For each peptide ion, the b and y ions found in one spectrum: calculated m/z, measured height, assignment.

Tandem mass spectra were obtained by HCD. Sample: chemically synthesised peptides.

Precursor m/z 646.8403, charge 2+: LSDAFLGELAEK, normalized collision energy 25
(147.113, 5.25) "y1"
(201.123, 31.86) "b2"
(276.155, 6.74) "y2"
(316.150, 29.37) "b3"
(347.193, 9.89) "y3"
(380.216, 0.16) "y7++"
(387.187, 24.57) "b4"
(453.750, 2.69) "y8++"
(460.277, 9.45) "y4"
(489.269, 0.39) "y9++"
(534.256, 27.39) "b5"
(546.782, 1.13) "y10++"
(589.319, 6.76) "y5"
(590.298, 1.38) "y11++"
(646.341, 100.00) "y6"
(647.340, 55.86) "b6"
(704.361, 1.20) "b7"
(759.425, 65.09) "y7"
(833.404, 2.25) "b8"
(906.493, 49.00) "y8"
(946.488, 1.54) "b9"
(977.530, 17.00) "y9"
(1017.525, 1.28) "b10"
(1092.557, 39.28) "y10"
(1146.568, 0.91) "b11"
(1179.589, 22.14) "y11"

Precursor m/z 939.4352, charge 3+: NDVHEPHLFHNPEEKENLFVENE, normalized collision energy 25
(148.060, 15.15) "y1"
(230.077, 34.20) "b2"
(262.103, 64.70) "y2"
(329.146, 22.20) "b3"
(391.146, 22.99) "y3"
(415.183, 12.23) "b7++"
(466.204, 33.64) "b4"
(490.214, 14.93) "y4"
(595.247, 71.88) "b5"
(613.789, 33.50) "b10++"
(637.283, 10.08) "y5"
(670.810, 100.00) "b11++"
(738.846, 7.33) "y12++"
(783.858, 14.48) "b13++"
(829.359, 12.34) "b7"
(848.379, 20.51) "b14++"
(864.397, 23.13) "y14++"
(864.410, 23.13) "y7"
(912.427, 11.63) "b15++"
(942.443, 15.11) "b8"
(976.948, 11.60) "b16++"
(1033.969, 7.82) "b17++"
(1089.511, 24.41) "b9"
(1090.511, 29.91) "b18++"
(1111.529, 38.92) "y18++"
(1164.046, 50.73) "b19++"
(1213.580, 59.38) "b20++"
(1226.570, 15.56) "b10"
(1244.580, 27.12) "y20++"
(1278.101, 34.06) "b21++"
(1340.613, 17.07) "b11"
(1476.685, 37.23) "y12"

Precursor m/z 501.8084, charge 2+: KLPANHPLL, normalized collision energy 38
(132.102, 8.47) "y1"
(242.186, 40.01) "b2"
(245.186, 25.47) "y2"
(331.193, 10.52) "b6++"
(342.239, 80.52) "y3"
(379.719, 1.79) "b7++"
(381.219, 25.45) "y7++"
(479.298, 23.27) "y4"
(524.319, 2.60) "b5"
(593.341, 13.91) "y5"
(661.378, 22.62) "b6"
(664.378, 18.40) "y6"
(761.430, 100.00) "y7"
(874.515, 5.99) "y8"

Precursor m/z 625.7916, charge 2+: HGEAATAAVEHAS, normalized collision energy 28
(177.087, 1.18) "y2"
(195.088, 22.73) "b2"
(314.146, 25.51) "y3"
(319.648, 0.47) "b7++"
(324.130, 11.73) "b3"
(355.167, 3.05) "b8++"
(395.167, 8.95) "b4"
(404.701, 4.87) "b9++"
(443.188, 11.79) "y4"
(466.204, 9.94) "b5"
(469.222, 1.87) "b10++"
(528.751, 4.75) "y11++"
(537.752, 99.41) "b11++"
(542.257, 4.80) "y5"
(557.262, 0.62) "y12++"
(567.252, 4.21) "b6"
(573.270, 100.00) "b12++"
(613.294, 5.09) "y6"
(638.289, 6.41) "b7"
(684.331, 4.43) "y7"
(709.326, 11.84) "b8"
(785.379, 5.90) "y8"
(808.395, 14.84) "b9"
(856.416, 5.89) "y9"
(927.453, 9.47) "y10"
(937.437, 41.60) "b10"
(1056.496, 9.50) "y11"
(1074.496, 0.72) "b11"
(1113.517, 17.59) "y12"

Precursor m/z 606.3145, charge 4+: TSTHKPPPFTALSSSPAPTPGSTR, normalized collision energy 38
(175.119, 11.16) "y1"
(189.087, 4.32) "b2"
(259.140, 27.15) "y5++"
(276.167, 1.62) "y2"
(309.664, 2.06) "y6++"
(358.190, 13.42) "y7++"
(363.199, 3.32) "y3"
(375.201, 3.19) "b7++"
(420.220, 14.23) "y4"
(427.194, 8.80) "b4"
(442.235, 2.03) "y9++"
(497.261, 3.46) "b9++"
(517.273, 100.00) "y5"
(546.282, 1.86) "b16+++"
(547.785, 8.36) "b10++"
(555.289, 17.64) "b5"
(583.304, 46.85) "b11++"
(618.321, 13.62) "y6"
(639.846, 15.33) "b12++"
(683.362, 11.04) "b13++"
(715.368, 75.44) "y15++"
(715.373, 75.44) "y7"
(716.364, 27.78) "b22+++"
(786.410, 8.17) "y8"
(883.463, 6.74) "y9"
(993.515, 2.83) "b9"
(1165.600, 3.40) "b11"

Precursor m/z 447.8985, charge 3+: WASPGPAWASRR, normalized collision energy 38
(175.119, 41.11) "y1"
(258.124, 13.43) "b2"
(331.220, 1.26) "y2"
(338.188, 4.58) "y5++"
(345.156, 5.15) "b3"
(373.706, 2.86) "y6++"
(418.252, 3.27) "y3"
(422.233, 38.04) "y7++"
(450.744, 43.09) "y8++"
(489.289, 9.27) "y4"
(499.270, 100.00) "y9++"
(542.786, 46.41) "y10++"
(578.305, 32.59) "y11++"
(675.369, 8.15) "y5"
(746.406, 5.02) "y6"
(843.458, 5.49) "y7"
(900.480, 8.97) "y8"
(997.533, 2.82) "y9"

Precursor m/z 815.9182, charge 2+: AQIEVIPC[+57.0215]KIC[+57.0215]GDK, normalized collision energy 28
(147.113, 3.32) "y1"
(200.103, 38.23) "b2"
(313.187, 18.42) "b3"
(442.230, 15.27) "b4"
(479.192, 4.39) "y4"
(541.298, 25.05) "b5"
(654.382, 6.14) "b6"
(659.828, 3.96) "y11++"
(716.370, 21.88) "y12++"
(977.454, 100.00) "y8"
(1090.538, 24.77) "y9"
(1189.607, 11.60) "y10"
(1318.649, 7.04) "y11"

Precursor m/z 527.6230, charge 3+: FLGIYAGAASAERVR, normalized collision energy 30
(175.119, 1.44) "y1"
(215.648, 0.13) "y3++"
(261.160, 8.46) "b2"
(274.187, 0.23) "y2"
(318.181, 7.12) "b3"
(359.204, 0.80) "y6++"
(394.722, 0.35) "y7++"
(430.241, 1.21) "y8++"
(430.288, 0.65) "y3"
(431.265, 0.56) "b4"
(458.752, 4.92) "y9++"
(494.270, 7.86) "y10++"
(575.802, 32.45) "y11++"
(594.329, 0.13) "b5"
(630.368, 0.14) "y5"
(632.344, 5.70) "y12++"
(660.855, 100.00) "y13++"
(717.397, 9.49) "y14++"
(717.400, 9.49) "y6"
(722.387, 0.57) "b7"
(788.437, 0.42) "y7"
(916.496, 0.51) "y9"
(987.533, 0.26) "y10"

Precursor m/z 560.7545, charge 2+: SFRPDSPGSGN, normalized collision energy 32
(133.061, 22.34) "y1"
(190.082, 8.98) "y2"
(235.108, 5.06) "b2"
(277.114, 5.91) "y3"
(391.209, 30.27) "b3"
(422.701, 10.53) "b8++"
(431.188, 28.47) "y5"
(466.217, 5.30) "b9++"
(603.289, 55.22) "b5"
(690.321, 100.00) "b6"
(844.395, 45.31) "b8"
(886.401, 7.20) "y9"
(931.427, 27.49) "b9"
(988.448, 21.79) "b10"